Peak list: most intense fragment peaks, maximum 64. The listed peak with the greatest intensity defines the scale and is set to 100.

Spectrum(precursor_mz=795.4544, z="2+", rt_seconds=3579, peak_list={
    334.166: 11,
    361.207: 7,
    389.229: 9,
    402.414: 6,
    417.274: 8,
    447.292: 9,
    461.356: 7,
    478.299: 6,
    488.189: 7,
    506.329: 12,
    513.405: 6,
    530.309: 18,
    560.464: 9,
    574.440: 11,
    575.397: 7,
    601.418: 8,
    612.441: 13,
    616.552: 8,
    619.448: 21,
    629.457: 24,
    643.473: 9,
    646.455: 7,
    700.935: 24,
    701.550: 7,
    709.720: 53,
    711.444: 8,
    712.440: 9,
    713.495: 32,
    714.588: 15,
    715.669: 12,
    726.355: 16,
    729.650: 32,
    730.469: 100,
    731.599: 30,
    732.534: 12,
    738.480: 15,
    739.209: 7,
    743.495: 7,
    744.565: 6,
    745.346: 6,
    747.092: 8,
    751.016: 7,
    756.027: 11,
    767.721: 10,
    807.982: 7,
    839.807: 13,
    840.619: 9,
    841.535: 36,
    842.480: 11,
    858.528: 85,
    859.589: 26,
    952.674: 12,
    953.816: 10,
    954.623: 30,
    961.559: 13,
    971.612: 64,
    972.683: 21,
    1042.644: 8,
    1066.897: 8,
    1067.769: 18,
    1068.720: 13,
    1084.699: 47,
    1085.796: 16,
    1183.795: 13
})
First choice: GDAYVILKTVQLRN
Chance of being right: 90%
Close rivals: -
Modified residues: none | Chemical formula: C71H120N20O21 | Theoretical neutral mass: 1588.8937 Da | Error: +0.3 ppm | Bond coverage: 6 of 13 | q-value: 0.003
Fragment assignments:
mz,ion
530.31,y4
700.94,y12-NH3++
842.48,b8-H2O
858.53,y7
961.56,b9
971.61,y8
1084.70,y9
1183.80,y10

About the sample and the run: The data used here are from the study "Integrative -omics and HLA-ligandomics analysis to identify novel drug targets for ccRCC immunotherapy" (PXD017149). Sampled organism(s): Homo sapiens. Conditions of this sample: material: tumor tissue; clinical group: clear cell renal cell carcinoma; extract: HLA class II peptides (Tü39 and L243 immunoprecipitation). The peptides under study were measured in the absence of a protease digestion step. The peptide ions were fragmented by CID; the mass spectrometer was LTQ Orbitrap.